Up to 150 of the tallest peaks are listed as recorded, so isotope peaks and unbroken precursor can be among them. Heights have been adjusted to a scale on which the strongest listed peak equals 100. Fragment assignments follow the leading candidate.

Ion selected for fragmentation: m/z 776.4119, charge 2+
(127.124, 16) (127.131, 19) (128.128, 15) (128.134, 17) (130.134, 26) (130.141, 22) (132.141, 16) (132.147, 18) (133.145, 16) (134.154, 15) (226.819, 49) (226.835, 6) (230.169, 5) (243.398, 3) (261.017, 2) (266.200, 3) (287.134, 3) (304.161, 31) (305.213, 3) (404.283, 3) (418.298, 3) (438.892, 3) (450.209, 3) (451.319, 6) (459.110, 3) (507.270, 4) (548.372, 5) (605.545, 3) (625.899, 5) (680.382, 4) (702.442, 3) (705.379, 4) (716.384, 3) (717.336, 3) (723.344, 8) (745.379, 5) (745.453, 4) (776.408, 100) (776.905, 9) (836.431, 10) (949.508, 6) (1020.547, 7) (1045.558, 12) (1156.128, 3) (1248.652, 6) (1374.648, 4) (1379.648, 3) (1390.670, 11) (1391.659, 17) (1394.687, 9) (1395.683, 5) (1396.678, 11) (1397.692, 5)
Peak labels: 127.12 -> reporter ion | 127.13 -> reporter ion | 128.13 -> reporter ion | 128.13 -> reporter ion | 130.13 -> reporter ion | 130.14 -> reporter ion | 132.14 -> reporter ion | 132.15 -> reporter ion | 133.15 -> reporter ion | 134.15 -> reporter ion | 287.13 -> y_2-NH3 | 304.16 -> y_2 | 305.21 -> cleaved tag | 507.27 -> b_2 | 716.38 -> y_6 | 723.34 -> b_4 | 776.41 -> precursor^2 | 776.91 -> precursor^2 13C | 836.43 -> b_5 | 949.51 -> b_6 | 1020.55 -> b_7 | 1045.56 -> y_9 | 1248.65 -> b_9
First choice: (+304.21)-SDSEILAIDER
Probability: 99%
PTMs: a TMTpro tag on the N-terminus
Calculated monoisotopic mass: 1550.8113 Da
Cleavages seen: 6 of 10
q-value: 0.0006
Protein's organism: Bdellovibrio bacteriovorus
Observed mass: 1550.809 Da

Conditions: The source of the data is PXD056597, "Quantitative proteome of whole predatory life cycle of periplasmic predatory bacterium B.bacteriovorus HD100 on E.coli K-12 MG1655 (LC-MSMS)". Sampled organism(s): Bdellovibrio bacteriovorus HD100. Sample details: strain: HD100 and K-12 MG1655; material: cell pellet; genotype: wild type; medium: Ca/HEPES buffer. Protease: trypsin. Spectrometer: Orbitrap Fusion Lumos.